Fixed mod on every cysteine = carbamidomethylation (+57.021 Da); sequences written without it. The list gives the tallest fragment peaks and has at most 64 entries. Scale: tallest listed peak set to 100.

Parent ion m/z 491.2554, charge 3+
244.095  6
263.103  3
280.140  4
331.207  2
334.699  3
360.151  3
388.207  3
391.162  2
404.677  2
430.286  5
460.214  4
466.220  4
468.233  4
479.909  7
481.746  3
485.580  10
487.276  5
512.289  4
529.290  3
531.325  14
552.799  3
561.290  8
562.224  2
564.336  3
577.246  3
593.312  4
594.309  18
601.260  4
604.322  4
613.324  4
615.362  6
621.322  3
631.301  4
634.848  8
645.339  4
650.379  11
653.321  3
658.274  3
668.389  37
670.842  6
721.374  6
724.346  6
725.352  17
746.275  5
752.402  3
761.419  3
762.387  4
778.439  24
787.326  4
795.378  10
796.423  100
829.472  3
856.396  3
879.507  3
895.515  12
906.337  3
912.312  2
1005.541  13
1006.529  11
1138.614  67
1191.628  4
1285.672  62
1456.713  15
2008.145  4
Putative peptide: WFDQVQHTVGVR (99%)
Elemental formula: C67H98N20O18 | Calculated monoisotopic mass: 1470.7368 Da | Mass error: +5.1 ppm | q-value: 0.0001 | Taxon: Phytophthora nicotianae | Order taken from the database: V5-Q6, G10-R12
Ions assigned: 244.095 internal-DQ | 263.103 internal-FD | 331.207 y3 | 334.699 y6^2+ | 391.162 internal-FDQ | 430.286 y4 | 485.580 prec-NH3^3+ | 512.289 y9^2+ | 531.325 y5 | 561.290 y10-NH3^2+ | 577.246 b4 | 650.379 y6-H2O | 668.389 y6 | 778.439 y7-H2O | 787.326 b6-NH3 | 895.515 y8 | 1005.541 y9-H2O | 1006.529 y9-NH3 | 1138.614 y10 | 1285.672 y11

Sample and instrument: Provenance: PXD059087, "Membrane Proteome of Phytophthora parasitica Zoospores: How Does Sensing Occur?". Source organism: Phytophthora nicotianae. Conditions of this sample: material: zoospore flagella membrane fraction; time: zoospore stage; medium: V8 liquid medium, then 2% water agar for 7 days, zoospores released in water; extract: membrane-enriched (Mem-PER), SDS-PAGE gel band in-gel tryptic digest. The protease here was trypsin. Measured on timsTOF Pro.